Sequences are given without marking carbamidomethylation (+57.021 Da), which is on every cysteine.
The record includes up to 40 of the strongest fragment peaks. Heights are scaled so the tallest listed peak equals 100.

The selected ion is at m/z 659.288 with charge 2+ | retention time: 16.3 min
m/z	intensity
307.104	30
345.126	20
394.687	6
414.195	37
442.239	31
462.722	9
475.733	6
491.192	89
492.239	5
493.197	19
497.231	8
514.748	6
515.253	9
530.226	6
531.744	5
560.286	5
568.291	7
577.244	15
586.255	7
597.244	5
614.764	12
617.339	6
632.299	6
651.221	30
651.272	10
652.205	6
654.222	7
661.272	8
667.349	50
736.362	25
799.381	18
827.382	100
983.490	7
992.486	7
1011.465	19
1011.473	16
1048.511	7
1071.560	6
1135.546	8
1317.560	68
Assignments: y3 +CGA 307.104, y5 +PS 491.192, y6 +C 651.221, b4 442.239, b6 +PQ 667.349, b7 +C 827.382, b7++ 414.195, b8++ +P 462.722, b9 +S 1011.465, b10++ +C 586.255, b11++ +G 614.764, b9-H2O++ 497.231, b10-H2O++ 577.244, parent 1317.560
Assignment: IGRDPQCPSCGA - confident, 99%
Mods: only the fixed ones; Chemical formula: C51H84N18O19S2; Explained intensity: 68%; Bond coverage: 7 of 11; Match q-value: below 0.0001; Stretches of unproven order: I1-D4, P5-Q6

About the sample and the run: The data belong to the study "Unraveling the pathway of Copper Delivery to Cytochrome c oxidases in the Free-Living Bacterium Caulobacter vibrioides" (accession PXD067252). Taxonomy: Caulobacter vibrioides NA1000. Sample details: strain: NA1000; material: whole cells. Cleavage enzyme: trypsin. For these measurements the instrument was timsTOF Pro.